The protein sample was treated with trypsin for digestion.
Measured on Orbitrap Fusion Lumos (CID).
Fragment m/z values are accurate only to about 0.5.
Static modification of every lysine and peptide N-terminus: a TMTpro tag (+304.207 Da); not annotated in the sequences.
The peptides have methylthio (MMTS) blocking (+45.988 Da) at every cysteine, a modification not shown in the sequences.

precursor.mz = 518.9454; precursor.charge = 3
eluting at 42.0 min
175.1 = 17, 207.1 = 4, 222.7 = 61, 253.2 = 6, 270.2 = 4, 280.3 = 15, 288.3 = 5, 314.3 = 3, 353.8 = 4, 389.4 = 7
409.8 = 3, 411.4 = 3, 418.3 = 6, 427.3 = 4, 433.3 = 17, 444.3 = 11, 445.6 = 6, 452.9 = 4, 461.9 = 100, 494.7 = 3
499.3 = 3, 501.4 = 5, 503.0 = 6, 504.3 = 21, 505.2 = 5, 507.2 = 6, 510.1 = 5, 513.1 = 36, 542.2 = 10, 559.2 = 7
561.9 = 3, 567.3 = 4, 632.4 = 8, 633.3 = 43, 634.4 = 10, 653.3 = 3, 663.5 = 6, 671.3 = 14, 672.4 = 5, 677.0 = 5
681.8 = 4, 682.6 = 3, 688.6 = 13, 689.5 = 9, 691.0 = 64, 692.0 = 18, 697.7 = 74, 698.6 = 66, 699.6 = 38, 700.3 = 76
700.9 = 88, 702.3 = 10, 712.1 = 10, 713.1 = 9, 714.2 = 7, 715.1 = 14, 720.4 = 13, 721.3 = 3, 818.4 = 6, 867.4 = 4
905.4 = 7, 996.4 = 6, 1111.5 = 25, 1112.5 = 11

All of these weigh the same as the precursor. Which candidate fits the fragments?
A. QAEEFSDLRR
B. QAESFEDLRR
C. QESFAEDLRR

Option B. Count the b and y ions that match: 13 for A, 17 for B and 12 for C.

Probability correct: 0.99
Fragment assignments:
175.1 y1
222.7 y3²⁺
280.3 y4²⁺
314.3 y2-NH3
418.3 y6²⁺
427.3 y3-NH3
433.3 b1
444.3 y3
461.9 y7²⁺
504.3 b2
505.2 b2 iso1
513.1 precursor-H2O³⁺
542.2 y4-NH3
559.2 y4
561.9 y9²⁺
633.3 b3
634.4 b3 iso1
671.3 y5-NH3
672.4 y5-NH3 iso1
691.0 b9²⁺
702.3 b4-H2O
720.4 b4
721.3 b4 iso1
818.4 y6-NH3
867.4 b5
996.4 b6
1111.5 b7
1112.5 b7 iso1